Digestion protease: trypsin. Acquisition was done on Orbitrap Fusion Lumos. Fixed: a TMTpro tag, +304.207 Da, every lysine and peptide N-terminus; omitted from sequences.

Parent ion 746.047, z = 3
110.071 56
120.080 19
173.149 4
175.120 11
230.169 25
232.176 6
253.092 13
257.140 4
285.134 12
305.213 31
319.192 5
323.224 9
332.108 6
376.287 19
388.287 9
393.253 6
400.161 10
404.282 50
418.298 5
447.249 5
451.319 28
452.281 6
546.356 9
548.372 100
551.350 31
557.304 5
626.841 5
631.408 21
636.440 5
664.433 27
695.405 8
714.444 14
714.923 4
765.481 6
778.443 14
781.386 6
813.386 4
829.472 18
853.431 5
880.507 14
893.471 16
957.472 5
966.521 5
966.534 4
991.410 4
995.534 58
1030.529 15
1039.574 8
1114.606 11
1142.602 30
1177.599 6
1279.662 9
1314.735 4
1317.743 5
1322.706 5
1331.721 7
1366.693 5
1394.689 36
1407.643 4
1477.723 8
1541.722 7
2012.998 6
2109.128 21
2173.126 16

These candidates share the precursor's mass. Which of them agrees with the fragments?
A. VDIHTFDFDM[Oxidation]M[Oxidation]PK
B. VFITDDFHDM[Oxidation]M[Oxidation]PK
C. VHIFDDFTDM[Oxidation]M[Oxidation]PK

Select B (VFITDDFHDM[Oxidation]M[Oxidation]PK). The counts of b and y ions that match are 8 for A, 14 for B and 8 for C.

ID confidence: high, 99%
Matched peaks:
- imm. H, 110.071
- imm. F, 120.080
- int(HD), 253.092
- int(FH-CO), 257.140
- int(FH), 285.134
- cleaved tag, 305.213
- int(TDD), 332.108
- a1, 376.287
- int(DFH), 400.161
- b1, 404.282
- y1, 451.319
- y2, 548.372
- b2, 551.350
- y3-CH4SO, 631.408
- a3, 636.440
- b3, 664.433
- y3, 695.405
- b4, 765.481
- y4-CH4SO, 778.443
- b5, 880.507
- y5-CH4SO, 893.471
- y5, 957.472
- b6, 995.534
- y6-CH4SO, 1030.529
- a7, 1114.606
- b7, 1142.602
- y7-CH4SO, 1177.599
- b8, 1279.662
- a9, 1366.693
- b9, 1394.689
- y9-CH4SO, 1407.643
- b10-CH4SO, 1477.723
- b10, 1541.722